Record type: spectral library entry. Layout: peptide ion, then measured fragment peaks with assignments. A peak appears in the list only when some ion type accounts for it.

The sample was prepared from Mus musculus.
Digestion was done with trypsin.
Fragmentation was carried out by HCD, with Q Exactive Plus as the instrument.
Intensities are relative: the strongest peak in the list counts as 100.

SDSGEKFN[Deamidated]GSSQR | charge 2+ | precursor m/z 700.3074
145.060 3 internal SG
175.072 9 a2
175.119 20 y1
203.066 21 b2
274.104 14 internal SGE
290.098 5 b3
329.108 13 b4-H2O
390.210 5 y3
448.165 4 a5
458.148 9 b5-H2O
462.730 13 y8^2+
476.163 16 b5
534.263 71 y5
599.279 37 y11^2+
649.290 55 y6
691.302 5 parent-H2O^2+
723.326 4 a7
733.309 10 b7-H2O
751.320 11 b7
796.360 100 y7
866.353 15 b8
924.457 35 y8
1053.491 11 y9
1110.511 11 y10
1197.549 5 y11
Reliability: 0.99